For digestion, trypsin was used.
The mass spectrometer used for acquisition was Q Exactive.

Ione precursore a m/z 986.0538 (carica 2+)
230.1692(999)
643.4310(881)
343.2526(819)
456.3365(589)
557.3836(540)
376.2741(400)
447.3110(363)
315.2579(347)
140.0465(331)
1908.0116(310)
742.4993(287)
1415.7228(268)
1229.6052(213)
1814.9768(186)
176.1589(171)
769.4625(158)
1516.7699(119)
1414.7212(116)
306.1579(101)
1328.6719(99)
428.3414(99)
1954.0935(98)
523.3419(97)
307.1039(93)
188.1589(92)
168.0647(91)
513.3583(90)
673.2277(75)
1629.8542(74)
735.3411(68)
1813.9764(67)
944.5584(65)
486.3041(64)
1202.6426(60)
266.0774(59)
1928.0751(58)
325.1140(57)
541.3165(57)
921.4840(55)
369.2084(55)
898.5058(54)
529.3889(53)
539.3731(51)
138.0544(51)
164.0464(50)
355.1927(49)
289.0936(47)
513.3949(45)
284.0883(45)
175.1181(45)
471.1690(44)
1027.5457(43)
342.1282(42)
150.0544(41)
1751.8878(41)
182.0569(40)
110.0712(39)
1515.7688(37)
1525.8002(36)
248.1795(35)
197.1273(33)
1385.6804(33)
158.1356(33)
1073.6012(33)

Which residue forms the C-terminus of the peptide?
K (lysine).

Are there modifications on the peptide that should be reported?
Yes; a TMT 6/10/11-plex tag on the N-terminus and a TMT 6/10/11-plex tag on K14.

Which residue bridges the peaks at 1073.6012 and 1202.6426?
The difference is 129.0414, which corresponds to glutamate (E), residue mass 129.0426.

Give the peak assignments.
376.2741 is y1, 447.3110 is y2, 643.4310 is y4, 742.4993 is y5, 944.5584 is y7, 1073.6012 is y8, 1202.6426 is y9, 1414.7212 is y11, 1515.7688 is y12, 343.2526 is b1, 456.3365 is b2, 557.3836 is b3, 769.4625 is b5, 898.5058 is b6, 1027.5457 is b7, 1229.6052 is b9, 1328.6719 is b10, 539.3731 is b3-H2O, 315.2579 is a1, 428.3414 is a2, 529.3889 is a3, 197.1273 is int. VP, 342.1282 is int. PDE, 471.1690 is int. PDEE, 673.2277 is int. PDEESD, 230.1692 is intact tag

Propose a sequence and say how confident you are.
[TMT6plex]-LITPDEESDVPVAK[TMT6plex]
ID confidence: almost certain, 99%

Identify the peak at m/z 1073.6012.
The peak at m/z 1073.6012 belongs to y8, i.e. the last 8 residues (ESDVPVAK), charge 1+.

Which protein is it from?
Caprin-1 dimerization domain-containing protein (NEMVEDRAFT_v1g245801, A7SK30), residues 174 to 187.